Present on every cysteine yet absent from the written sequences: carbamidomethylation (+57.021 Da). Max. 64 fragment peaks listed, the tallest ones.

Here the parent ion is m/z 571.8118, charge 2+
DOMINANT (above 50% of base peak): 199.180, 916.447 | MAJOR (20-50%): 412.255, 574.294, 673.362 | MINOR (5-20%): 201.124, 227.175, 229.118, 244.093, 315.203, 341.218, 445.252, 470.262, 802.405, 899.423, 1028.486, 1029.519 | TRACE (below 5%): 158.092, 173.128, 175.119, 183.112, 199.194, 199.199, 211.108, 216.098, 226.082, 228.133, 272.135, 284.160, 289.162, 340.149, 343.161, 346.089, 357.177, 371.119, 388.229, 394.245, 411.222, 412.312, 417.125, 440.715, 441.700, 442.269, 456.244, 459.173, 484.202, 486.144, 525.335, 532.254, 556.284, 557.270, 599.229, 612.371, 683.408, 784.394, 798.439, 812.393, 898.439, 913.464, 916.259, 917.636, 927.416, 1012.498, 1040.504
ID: IINEVEGVNR (confidence 99%)
Monoisotopic mass: 1141.6091 Da; Cleavages seen: 8 of 9; Source protein: GMP synthase [glutamine-hydrolyzing] (guaA, O66601); Residues: 485-494; Protein's organism: Aquifex aeolicus; Neutral mass: 1141.609 Da
Labelled peaks:
  158.092 y1-NH3
  175.119 y1
  199.180 a2
  216.098 int(NE-CO)
  226.082 int(NE-H2O)
  227.175 b2
  228.133 int(IN)
  244.093 int(NE)
  272.135 y2-NH3
  289.162 y2
  341.218 b3
  343.161 int(NEV)
  357.177 int(INE)
  388.229 y3
  445.252 y4
  456.244 int(INEV)
  470.262 b4
  556.284 y5-H2O
  557.270 y5-NH3
  574.294 y5
  673.362 y6
  784.394 y7-H2O
  802.405 y7
  898.439 y8-H2O
  899.423 y8-NH3
  916.447 y8
  1012.498 y9-NH3
Probable co-eluting peptide: IDDDASIPPAK, 2+, precursor 571.29. Ions: b2 229.118, y3 315.203, y4 412.255, b4 459.173, y5 525.335, y6 612.371, y7 683.408, y8 798.439, y9 913.464, y10 1028.486

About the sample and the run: The sample comes from Aquifex aeolicus. Sample details: strain: VF5; material: cells; medium: SME mineral medium with H2/CO2 and thiosulfate; time: late exponential phase; extract: soluble fraction. Protein cleavage by trypsin. Mass spectrometer Q Exactive, fragmentation HCD.